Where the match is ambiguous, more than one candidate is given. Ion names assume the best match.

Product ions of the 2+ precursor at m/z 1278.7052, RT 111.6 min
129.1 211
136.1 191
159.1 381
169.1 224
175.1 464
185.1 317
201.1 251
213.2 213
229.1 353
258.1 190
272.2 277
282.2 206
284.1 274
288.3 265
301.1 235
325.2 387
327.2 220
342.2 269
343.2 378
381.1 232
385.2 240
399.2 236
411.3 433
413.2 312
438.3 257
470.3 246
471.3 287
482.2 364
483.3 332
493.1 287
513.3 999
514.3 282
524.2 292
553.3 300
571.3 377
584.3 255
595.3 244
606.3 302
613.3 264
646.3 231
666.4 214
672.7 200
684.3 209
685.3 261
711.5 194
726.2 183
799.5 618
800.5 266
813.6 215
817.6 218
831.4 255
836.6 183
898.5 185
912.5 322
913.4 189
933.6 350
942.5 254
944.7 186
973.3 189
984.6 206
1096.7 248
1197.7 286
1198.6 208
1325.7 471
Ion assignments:
y1: 175.1
y4: 513.3
y5: 584.3
y6: 685.3
y7: 799.5
y8: 912.5
y10: 1096.7
y11: 1197.7
y13: 1325.7
b2: 185.1
b4: 343.2
b6: 571.3
b7: 684.3
b9: 944.7
y3-17: 399.2
b4-18: 325.2
b5-18: 438.3
b6-18: 553.3
b7-18: 666.4
y4 iso1: 514.3
y7 iso1: 800.5
y8 iso1: 913.4
y11 iso1: 1198.6
Peptide: AIASIDLLFESAGATALINTAPLQR
Conf.: 0.98
PTMs: none
Molecular formula: C114H190N30O36
Error: -0.0 ppm
Matched intensity: 42%
Cleavages seen: 14 of 24
From protein: Flavin-dependent monooxygenase, oxygenase subunit HsaA (MSMEI_5877, I7FLY1)
Species: Mycolicibacterium smegmatis
Measured neutral mass: 2555.396 Da
Order not shown by the fragments: A1-I2, A3-S4, I5-D6, L8-F9, E10-A12, G13-A14, A16-L17, P22-Q24

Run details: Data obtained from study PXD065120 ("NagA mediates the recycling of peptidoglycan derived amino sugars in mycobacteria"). The specimen is from Mycolicibacterium smegmatis. Experimental condition: material: whole cells; medium: Middlebrook 7H9; time: mid-exponential phase (OD600 0.8); genotype: wild type. Digestion was done with trypsin. Instrument of acquisition: Orbitrap Fusion. Fragment tolerance: 0.5 m/z.